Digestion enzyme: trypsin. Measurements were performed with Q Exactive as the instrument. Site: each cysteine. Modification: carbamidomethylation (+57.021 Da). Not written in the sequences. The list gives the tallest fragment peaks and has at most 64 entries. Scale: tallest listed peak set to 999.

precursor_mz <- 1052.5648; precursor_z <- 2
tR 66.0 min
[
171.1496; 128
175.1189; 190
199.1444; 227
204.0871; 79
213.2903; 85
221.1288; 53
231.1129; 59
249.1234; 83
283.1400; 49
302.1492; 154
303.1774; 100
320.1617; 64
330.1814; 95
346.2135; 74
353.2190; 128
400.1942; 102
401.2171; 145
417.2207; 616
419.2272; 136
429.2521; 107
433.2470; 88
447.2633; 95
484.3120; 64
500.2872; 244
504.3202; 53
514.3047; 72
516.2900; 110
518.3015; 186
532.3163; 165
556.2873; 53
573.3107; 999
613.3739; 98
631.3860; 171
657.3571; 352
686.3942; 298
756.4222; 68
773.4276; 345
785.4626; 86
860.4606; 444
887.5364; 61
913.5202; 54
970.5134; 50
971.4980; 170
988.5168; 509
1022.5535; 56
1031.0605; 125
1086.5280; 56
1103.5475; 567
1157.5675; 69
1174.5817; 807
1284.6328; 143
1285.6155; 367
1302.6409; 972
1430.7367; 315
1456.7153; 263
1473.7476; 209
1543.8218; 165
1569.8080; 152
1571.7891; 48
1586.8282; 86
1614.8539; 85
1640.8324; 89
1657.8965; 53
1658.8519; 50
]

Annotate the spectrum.
175.1189 y1, 303.1774 y2, 417.2207 y3, 516.2900 y4, 573.3107 y5, 686.3942 y6, 773.4276 y7, 860.4606 y8, 988.5168 y9, 1103.5475 y10, 1174.5817 y11, 1302.6409 y12, 1473.7476 y13, 1586.8282 y14, 199.1444 b2, 346.2135 b3, 447.2633 b4, 518.3015 b5, 631.3860 b6, 400.1942 y3-NH3, 556.2873 y5-NH3, 970.5134 y9-H2O, 971.4980 y9-NH3, 1086.5280 y10-NH3, 1284.6328 y12-H2O, 1285.6155 y12-NH3, 1456.7153 y13-NH3, 1569.8080 y14-NH3, 1640.8324 y15-NH3, 429.2521 b4-H2O, 500.2872 b5-H2O, 613.3739 b6-H2O, 785.4626 b7-NH3, 913.5202 b8-NH3, 171.1496 a2, 221.1288 internal FT-CO, 231.1129 internal FT-H2O, 249.1234 internal FT, 302.1492 internal FTA-H2O, 320.1617 internal FTA, 419.2272 internal VFTA, 433.2470 internal FTAL

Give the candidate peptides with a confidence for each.
VVFTALK(carb)QADQSSIGVNQR
ID confidence: probable, 90%
Alternatives: none in contention

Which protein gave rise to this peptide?
C1q domain-containing protein (DPMN_013942, A0A9D4S304), residues 99 to 117.

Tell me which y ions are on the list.
y1, y2, y3, y4, y5, y6, y7, y8, y9, y10, y11, y12, y13 and y14.